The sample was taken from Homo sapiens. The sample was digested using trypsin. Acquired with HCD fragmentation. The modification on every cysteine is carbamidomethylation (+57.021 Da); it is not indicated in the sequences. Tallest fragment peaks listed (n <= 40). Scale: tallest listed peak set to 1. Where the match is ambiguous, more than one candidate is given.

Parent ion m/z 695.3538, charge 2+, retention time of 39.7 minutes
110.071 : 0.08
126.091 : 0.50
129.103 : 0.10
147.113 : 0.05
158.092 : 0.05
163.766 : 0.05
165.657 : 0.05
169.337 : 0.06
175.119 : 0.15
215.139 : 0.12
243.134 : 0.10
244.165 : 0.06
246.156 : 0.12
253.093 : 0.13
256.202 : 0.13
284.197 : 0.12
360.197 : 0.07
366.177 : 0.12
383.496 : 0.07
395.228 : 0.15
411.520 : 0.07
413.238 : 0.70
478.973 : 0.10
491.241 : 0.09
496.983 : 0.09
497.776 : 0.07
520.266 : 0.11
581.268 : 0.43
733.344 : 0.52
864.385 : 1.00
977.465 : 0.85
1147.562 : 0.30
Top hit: [+42.0106]-LEKLMNQMNAR
Confidence: 70%
Other candidates: LEK[+42.0106]LMNQMNAR (prob. 25%)
Too few site-determining ions to place the modification firmly.
Protein: Hydroxysteroid dehydrogenase-like protein 2 (HSDL2, Q6YN16)
Protein positions: 407-417
Neutral mass: 1388.693 Da
Marked peaks for the leading candidate: y1 +R (175.119), y2 +A (246.156), y3 +N (360.197), y4 +M (491.241), y6 +NQ (733.344), y7 +M (864.385), y8 +L (977.465), b3 +[+42.0106]-LEK (413.238), y1-NH3 (158.092), b3-H2O (395.228)